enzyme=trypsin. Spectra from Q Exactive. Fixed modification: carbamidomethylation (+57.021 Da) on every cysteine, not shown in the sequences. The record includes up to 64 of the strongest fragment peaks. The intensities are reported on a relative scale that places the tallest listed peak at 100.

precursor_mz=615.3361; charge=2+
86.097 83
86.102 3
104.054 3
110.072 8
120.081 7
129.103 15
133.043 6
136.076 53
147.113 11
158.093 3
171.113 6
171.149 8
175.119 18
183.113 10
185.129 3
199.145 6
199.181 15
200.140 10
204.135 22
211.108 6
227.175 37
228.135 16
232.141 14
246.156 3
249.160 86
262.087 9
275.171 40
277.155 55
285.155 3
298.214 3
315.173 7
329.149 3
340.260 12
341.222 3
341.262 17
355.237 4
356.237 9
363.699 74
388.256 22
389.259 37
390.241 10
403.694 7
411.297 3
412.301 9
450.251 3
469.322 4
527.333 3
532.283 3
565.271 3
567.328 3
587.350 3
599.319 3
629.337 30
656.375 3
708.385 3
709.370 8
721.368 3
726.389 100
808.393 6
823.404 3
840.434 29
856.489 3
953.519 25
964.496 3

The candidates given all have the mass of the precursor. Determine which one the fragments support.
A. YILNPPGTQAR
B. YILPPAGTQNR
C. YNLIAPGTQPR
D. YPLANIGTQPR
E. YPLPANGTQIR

A, namely YILNPPGTQAR. Ion matches (b and y): 11 for A, 5 for B, 3 for C, 1 for D and 1 for E.

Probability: 99%
Peaks accounted for: 175.119 = y1, 246.156 = y2, 532.283 = y5, 629.337 = y6, 315.173 = y6 2+, 726.389 = y7, 363.699 = y7 2+, 840.434 = y8, 953.519 = y9, 277.155 = b2, 390.241 = b3, 158.093 = y1-NH3, 708.385 = y7-H2O, 709.370 = y7-NH3, 823.404 = y8-NH3, 249.160 = a2, 199.181 = IL-CO internal, 200.140 = LN-CO internal, 227.175 = IL internal, 228.135 = LN internal, 86.097 = L/I immonium, 136.076 = Y immonium